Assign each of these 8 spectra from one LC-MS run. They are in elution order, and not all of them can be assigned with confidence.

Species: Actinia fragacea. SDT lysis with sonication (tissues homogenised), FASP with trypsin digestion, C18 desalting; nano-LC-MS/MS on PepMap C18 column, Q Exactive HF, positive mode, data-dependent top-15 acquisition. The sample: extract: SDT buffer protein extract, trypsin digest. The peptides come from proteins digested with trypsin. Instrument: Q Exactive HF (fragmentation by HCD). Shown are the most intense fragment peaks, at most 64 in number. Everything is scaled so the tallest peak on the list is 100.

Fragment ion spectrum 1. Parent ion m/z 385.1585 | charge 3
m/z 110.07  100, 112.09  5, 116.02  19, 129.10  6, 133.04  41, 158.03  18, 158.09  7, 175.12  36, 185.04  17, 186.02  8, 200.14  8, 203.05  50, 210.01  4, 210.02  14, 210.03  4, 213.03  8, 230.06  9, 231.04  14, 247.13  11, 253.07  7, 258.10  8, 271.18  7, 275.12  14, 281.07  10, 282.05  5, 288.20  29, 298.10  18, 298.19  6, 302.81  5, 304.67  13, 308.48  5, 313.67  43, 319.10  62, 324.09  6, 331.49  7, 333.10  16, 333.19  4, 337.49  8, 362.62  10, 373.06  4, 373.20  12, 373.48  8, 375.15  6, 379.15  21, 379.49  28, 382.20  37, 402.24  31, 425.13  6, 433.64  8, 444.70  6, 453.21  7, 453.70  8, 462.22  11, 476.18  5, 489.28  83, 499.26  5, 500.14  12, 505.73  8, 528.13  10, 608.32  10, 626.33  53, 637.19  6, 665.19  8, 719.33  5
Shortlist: {"C[+39.9949]SC[+57.0215]HHSNIR": "probable"}
Fragment annotation: y(1) at 175.12; y(2) at 288.20; y(3) at 402.24; y(4) at 489.28; y(5) at 626.33; y(5)²⁺ at 313.67; y(6)²⁺ at 382.20; y(7)²⁺ at 462.22; y(7)³⁺ at 308.48; y(8)²⁺ at 505.73; y(8)³⁺ at 337.49; b(2) at 231.04; b(4) at 528.13; b(5) at 665.19; b(5)²⁺ at 333.10; b(7)²⁺ at 433.64; y(1)-NH3 at 158.09; y(2)-NH3 at 271.18; y(5)-H2O at 608.32; y(5)-H2O²⁺ at 304.67; y(6)-H2O²⁺ at 373.20; y(7)-H2O²⁺ at 453.21; y(7)-NH3²⁺ at 453.70; b(2)-H2O at 213.03; b(3)-H2O at 373.06; b(5)-H2O²⁺ at 324.09; a(1) at 116.02; a(2) at 203.05; a(4) at 500.14; a(5) at 637.19; prec-H2O³⁺ at 379.15; prec-NH3³⁺ at 379.49; internal-HH-CO at 247.13; internal-HH at 275.12; internal-C[+57.0215]H at 298.10; immonium H at 110.07; immonium R-NH3 at 112.09; immonium C(cam) at 133.04

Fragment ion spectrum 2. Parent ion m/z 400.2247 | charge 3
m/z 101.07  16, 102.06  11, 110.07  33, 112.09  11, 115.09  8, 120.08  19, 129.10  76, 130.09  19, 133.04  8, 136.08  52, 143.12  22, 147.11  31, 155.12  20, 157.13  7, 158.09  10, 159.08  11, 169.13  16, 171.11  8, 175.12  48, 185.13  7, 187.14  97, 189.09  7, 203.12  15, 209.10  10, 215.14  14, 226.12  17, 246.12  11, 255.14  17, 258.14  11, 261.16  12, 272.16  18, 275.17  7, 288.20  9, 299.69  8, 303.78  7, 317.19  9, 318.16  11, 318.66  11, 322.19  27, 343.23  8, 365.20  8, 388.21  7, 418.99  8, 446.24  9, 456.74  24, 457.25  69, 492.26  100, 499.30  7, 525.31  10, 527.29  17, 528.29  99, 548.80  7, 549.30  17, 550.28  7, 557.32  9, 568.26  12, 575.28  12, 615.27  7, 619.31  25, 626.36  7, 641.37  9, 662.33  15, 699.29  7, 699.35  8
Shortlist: {"TLAHRPAEFR isolated at M+1": "probable"}
Fragment annotation: y(1) at 175.12; y(2) at 322.19; y(3)²⁺ at 226.12; y(5) at 619.31; y(6)²⁺ at 388.21; y(7)²⁺ at 456.74; y(8)²⁺ at 492.26; y(9)²⁺ at 548.80; b(2) at 215.14; y(1)-NH3 at 158.09; a(2) at 187.14; internal-AHR at 365.20; immonium E at 102.06; immonium H at 110.07; immonium R-NH3 at 112.09; immonium F at 120.08; y(9)²⁺ M+1 at 549.30

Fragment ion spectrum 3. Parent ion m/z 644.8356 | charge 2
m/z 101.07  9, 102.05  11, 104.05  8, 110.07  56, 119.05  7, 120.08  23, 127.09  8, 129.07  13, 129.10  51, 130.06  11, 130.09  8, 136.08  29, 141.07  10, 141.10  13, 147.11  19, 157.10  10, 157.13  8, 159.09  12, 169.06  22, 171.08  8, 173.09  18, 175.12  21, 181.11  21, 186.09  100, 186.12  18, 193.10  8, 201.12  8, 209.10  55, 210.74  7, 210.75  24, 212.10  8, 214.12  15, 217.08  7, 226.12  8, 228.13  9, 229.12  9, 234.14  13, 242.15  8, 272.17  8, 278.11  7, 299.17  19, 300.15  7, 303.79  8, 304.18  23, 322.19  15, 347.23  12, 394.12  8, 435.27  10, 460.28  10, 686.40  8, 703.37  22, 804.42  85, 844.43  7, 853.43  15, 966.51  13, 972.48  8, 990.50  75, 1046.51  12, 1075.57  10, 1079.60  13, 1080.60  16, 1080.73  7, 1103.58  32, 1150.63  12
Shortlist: {"GQLWTN[+0.9840]QAITR": "possible", "GQLWTNQ[+0.9840]AITR": "possible"}
Localization is not certain.
Fragment annotation for the leading candidate: y(1) at 175.12; y(4) at 460.28; y(6) at 703.37; y(7) at 804.42; y(8) at 990.50; y(9) at 1103.58; b(2) at 186.09; b(3) at 299.17; y(8)-H2O at 972.48; b(2)-NH3 at 169.06; immonium Q at 101.07; immonium W at 159.09

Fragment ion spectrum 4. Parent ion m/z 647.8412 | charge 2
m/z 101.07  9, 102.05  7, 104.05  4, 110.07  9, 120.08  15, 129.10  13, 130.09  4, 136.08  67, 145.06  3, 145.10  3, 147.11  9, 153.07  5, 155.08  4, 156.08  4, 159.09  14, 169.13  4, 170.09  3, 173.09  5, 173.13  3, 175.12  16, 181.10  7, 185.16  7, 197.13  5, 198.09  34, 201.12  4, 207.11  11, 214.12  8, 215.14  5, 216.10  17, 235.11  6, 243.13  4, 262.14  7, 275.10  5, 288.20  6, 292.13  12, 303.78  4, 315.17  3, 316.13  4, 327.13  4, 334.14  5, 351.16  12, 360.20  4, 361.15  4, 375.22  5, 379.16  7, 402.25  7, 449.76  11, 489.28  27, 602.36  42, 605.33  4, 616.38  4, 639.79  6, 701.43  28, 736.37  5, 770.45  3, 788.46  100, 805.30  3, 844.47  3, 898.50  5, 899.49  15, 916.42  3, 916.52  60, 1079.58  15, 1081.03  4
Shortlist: {"GSAYQSVLSNIR": "confident"}
Fragment annotation: y(1) at 175.12; y(2) at 288.20; y(3) at 402.25; y(4) at 489.28; y(5) at 602.36; y(6) at 701.43; y(7) at 788.46; y(8) at 916.52; y(9) at 1079.58; b(2) at 145.06; b(3) at 216.10; b(4) at 379.16; y(7)-H2O at 770.45; y(8)-H2O at 898.50; y(8)-NH3 at 899.49; y(8)-H2O²⁺ at 449.76; b(3)-H2O at 198.09; b(4)-H2O at 361.15; a(4) at 351.16; internal-LS-CO at 173.13; internal-LS at 201.12; internal-AY-CO at 207.11; internal-AY at 235.11; internal-YQ at 292.13; internal-QSV at 315.17; immonium Q at 101.07; immonium Y at 136.08

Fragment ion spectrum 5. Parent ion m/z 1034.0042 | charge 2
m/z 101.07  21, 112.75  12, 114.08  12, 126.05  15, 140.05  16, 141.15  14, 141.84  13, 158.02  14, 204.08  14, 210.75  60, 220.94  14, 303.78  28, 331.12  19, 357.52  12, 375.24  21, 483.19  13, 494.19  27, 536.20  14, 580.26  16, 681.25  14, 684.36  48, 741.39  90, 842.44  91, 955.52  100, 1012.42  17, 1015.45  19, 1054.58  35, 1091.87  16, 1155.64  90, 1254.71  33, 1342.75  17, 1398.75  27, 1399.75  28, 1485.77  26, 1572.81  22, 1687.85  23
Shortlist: {"YSQDSSGSVTVITGPPDVTR isolated at M+1": "confident"}
Fragment annotation: y(3) at 375.24; y(6) at 684.36; y(7) at 741.39; y(8) at 842.44; y(9) at 955.52; y(10) at 1054.58; y(11) at 1155.64; y(12) at 1254.71; y(14) at 1398.75; y(15) at 1485.77; y(16) at 1572.81; y(17) at 1687.85; b(4) at 494.19; b(10) at 1012.42; internal-SQD at 331.12; immonium Q at 101.07; y(14) M+1 at 1399.75

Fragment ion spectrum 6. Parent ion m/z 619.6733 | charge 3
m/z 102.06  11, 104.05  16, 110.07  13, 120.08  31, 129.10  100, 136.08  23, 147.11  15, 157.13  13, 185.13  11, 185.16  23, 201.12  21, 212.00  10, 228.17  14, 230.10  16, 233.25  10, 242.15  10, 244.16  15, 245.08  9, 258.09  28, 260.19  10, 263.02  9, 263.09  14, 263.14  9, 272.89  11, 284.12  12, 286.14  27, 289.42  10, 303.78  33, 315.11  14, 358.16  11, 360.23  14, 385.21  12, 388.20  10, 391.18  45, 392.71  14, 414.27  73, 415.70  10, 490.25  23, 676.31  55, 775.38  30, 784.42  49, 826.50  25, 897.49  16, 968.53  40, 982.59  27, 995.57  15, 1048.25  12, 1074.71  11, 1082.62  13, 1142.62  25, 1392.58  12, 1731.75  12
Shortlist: {"GGKVEIEAIAIVGEVKDE isolated at M+1": "probable"}
Fragment annotation: y(2) at 263.09; y(3) at 391.18; y(4) at 490.25; y(6) at 676.31; y(7) at 775.38; y(7)²⁺ at 388.20; b(8) at 784.42; b(8)²⁺ at 392.71; b(9) at 897.49; b(10) at 968.53; y(2)-H2O at 245.08; internal-VGE at 286.14; internal-EAIA at 385.21; immonium E at 102.06

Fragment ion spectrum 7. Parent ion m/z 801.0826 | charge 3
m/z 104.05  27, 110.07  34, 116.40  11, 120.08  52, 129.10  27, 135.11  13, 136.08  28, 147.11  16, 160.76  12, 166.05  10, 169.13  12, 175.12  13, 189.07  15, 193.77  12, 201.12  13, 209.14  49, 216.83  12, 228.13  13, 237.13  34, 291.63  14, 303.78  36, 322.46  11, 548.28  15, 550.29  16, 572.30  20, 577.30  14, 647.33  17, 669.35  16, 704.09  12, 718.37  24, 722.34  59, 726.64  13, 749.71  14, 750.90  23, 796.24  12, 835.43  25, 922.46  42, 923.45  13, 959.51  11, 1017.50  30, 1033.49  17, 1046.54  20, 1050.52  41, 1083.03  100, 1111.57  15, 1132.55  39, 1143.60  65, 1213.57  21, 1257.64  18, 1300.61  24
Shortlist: {"GKAPEINSEIAFPSLQAAVQDSK isolated at M+1": "likely", "GKAPEIN[+0.9840]SEIAFPSLQAAVQDSK": "unlikely"}
A deamidated peptide is hard to tell from a heavier isotope of the unmodified one.
Fragment annotation for the leading candidate: y(1) at 147.11; y(6) at 647.33; y(7) at 718.37; y(9) at 959.51; y(10) at 1046.54; y(11) at 1143.60; y(11)²⁺ at 572.30; b(12) at 1257.64; y(1)-H2O at 129.10; b(3)-H2O²⁺ at 120.08

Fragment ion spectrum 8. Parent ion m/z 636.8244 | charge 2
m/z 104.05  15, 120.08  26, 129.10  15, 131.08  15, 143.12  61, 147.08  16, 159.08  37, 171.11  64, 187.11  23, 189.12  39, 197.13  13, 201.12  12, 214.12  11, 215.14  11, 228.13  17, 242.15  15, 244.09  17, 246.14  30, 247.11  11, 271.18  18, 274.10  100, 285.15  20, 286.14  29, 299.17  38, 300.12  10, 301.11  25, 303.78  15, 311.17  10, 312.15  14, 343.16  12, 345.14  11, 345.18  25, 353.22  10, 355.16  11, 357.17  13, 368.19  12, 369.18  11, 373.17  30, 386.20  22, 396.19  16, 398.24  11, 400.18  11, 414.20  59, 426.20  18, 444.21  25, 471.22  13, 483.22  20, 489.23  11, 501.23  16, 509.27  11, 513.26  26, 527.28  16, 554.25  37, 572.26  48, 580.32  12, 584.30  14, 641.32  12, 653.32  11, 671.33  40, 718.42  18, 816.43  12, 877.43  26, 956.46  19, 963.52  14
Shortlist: {"SADVAGAVIDGAGLG": "confident"}
Fragment annotation: y(2) at 189.12; y(3) at 246.14; y(6) at 489.23; b(2) at 159.08; b(3) at 274.10; b(4) at 373.17; b(5) at 444.21; b(6) at 501.23; b(7) at 572.26; b(8) at 671.33; b(11) at 956.46; y(2)-H2O at 171.11; y(3)-H2O at 228.13; y(4)-H2O at 299.17; y(6)-H2O at 471.22; y(7)-H2O at 584.30; b(4)-H2O at 355.16; b(5)-H2O at 426.20; b(6)-H2O at 483.22; b(7)-H2O at 554.25; b(8)-H2O at 653.32; a(2) at 131.08; a(4) at 345.18; internal-AGL at 242.15; internal-DGA at 244.09; internal-ADV at 286.14; internal-DGAG at 301.11; internal-DVAG at 343.16; internal-ADVA at 357.17